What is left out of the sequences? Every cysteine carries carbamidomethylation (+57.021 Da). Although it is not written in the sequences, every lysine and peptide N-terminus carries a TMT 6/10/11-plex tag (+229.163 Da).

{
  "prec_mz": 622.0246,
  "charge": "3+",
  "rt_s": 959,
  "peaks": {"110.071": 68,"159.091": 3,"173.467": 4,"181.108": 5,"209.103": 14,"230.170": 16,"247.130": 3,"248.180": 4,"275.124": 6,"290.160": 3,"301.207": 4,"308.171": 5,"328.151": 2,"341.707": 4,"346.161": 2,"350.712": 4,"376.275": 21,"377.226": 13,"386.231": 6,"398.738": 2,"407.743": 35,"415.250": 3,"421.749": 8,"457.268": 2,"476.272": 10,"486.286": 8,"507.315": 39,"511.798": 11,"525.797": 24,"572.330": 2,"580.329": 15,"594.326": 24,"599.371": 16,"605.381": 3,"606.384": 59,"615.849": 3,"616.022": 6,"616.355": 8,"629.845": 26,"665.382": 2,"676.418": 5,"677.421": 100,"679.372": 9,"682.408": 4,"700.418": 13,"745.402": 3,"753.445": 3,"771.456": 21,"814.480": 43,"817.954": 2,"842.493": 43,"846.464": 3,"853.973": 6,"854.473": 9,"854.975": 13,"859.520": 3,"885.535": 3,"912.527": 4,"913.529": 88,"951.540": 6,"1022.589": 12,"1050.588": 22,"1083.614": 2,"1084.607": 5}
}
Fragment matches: 376.275 y1 +K, 507.315 y2 +M, 606.384 y3 +V, 677.421 y4 +A, 814.480 y5 +H, 407.743 y5++, 951.540 y6 +H, 476.272 y6++, 301.207 b1 +A, 415.250 b2 +N, 486.286 b3 +A, 599.371 b4 +I, 700.418 b5 +T, 771.456 b6 +A, 842.493 b7 +A, 913.529 b8 +A, 1050.588 b9 +H, 525.797 b9++, 594.326 b10++ +H, 629.845 b11++ +A, 682.408 b5-H2O, 753.445 b6-H2O, 885.535 a8, 1022.589 a9, 616.022 prec-H2O+++, 616.355 prec-NH3+++, 181.108 int AH-CO, 209.103 int AH, 247.130 int HH-CO, 275.124 int HH, 308.171 int HAV, 346.161 int AHH, 110.071 immonium H, 230.170 intact tag
Proposed sequence: ANAITAAAHHAVMK (0.99)
PTMs: only the fixed ones
Chemical formula: C76[13C]8H140N22[15N]2O21S
Monoisotopic mass: 1863.0555 Da
Backbone bonds with an ion: 13 of 13
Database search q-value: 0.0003
Source protein: Xaa-Pro aminopeptidase (CTHT_0021370, G0S3I4)
Location: 189-202
Stretches of unproven order: none

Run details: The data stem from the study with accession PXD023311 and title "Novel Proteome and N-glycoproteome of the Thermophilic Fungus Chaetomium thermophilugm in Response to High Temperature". Taxon: Thermochaetoides thermophila. Experimental condition: strain: CGMCC 3.17990; material: mycelium; medium: CCM medium; time: 3 days growth; temperature: 30, 50 and 55 °C mixed in one TMT set; fraction: 6. The proteins had been digested by trypsin. Which instrument and fragmentation? Q Exactive Plus and HCD.